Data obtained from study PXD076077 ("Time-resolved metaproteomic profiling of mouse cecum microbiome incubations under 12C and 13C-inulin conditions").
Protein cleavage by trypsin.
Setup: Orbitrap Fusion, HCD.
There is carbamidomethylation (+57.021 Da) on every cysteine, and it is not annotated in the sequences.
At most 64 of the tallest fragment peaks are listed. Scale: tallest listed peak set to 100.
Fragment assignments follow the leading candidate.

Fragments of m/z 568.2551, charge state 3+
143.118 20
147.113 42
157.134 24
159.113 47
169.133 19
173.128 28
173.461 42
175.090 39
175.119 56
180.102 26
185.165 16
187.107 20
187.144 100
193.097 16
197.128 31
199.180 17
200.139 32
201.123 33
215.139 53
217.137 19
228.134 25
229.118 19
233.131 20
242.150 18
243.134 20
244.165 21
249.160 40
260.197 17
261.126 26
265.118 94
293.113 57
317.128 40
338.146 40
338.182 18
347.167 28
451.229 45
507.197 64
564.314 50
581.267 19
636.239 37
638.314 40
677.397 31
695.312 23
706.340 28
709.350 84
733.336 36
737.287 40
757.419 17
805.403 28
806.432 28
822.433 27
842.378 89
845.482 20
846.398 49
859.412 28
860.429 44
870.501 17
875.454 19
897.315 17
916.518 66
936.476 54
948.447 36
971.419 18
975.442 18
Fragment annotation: y1 +R at 175.119, y3 +GD at 347.167, y4 +C at 507.197, y5 +E at 636.239, y6 +T at 737.287, y7 +C at 897.315, b3 +AEH at 338.146, b4 +I at 451.229, b5 +I at 564.314, b6 +L at 677.397, b7 +E at 806.432
Leading candidate: AEHIILECTECGDR (99%)
Molecular formula: C68H111N21O26S2; Theoretical neutral mass: 1701.7451 Da; Precursor error: -0.9 ppm; Share of listed intensity explained: 20%; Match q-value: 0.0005; Residues whose order the peaks leave open: A1-H3, G12-D13